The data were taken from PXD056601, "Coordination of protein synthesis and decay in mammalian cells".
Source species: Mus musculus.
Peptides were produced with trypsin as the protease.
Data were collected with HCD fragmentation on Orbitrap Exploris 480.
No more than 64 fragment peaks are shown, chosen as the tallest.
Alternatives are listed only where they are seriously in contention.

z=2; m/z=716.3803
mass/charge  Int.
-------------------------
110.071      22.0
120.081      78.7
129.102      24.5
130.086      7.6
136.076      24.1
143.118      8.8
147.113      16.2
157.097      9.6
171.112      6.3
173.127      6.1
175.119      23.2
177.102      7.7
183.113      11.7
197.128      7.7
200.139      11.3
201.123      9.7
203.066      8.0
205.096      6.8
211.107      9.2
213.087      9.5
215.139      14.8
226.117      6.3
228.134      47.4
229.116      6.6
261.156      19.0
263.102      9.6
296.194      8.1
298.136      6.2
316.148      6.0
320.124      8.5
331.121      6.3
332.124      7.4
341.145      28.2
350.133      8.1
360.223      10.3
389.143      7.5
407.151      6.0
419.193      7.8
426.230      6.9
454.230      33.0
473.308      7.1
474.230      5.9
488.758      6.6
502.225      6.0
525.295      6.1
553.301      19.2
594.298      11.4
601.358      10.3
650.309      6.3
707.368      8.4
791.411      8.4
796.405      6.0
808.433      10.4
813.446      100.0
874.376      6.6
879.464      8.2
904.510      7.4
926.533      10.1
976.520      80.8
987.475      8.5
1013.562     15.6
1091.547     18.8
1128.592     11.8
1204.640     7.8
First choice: LNIDPATITW(+3.99)QR (85%) / something else (15%)
Modifications: oxidation to kynurenine on W10; Matched intensity: 29%; Observed mass: 1430.746 Da
Peak labels: y1 at 175.119, y4 at 594.298, y6 at 808.433, y7 at 879.464, y8 at 976.520, y8(2+) at 488.758, y9 at 1091.547, y10 at 1204.640, b2 at 228.134, b5 at 553.301, y6-17 at 791.411, b2-17 at 211.107, a2 at 200.139, parent-18(2+) at 707.368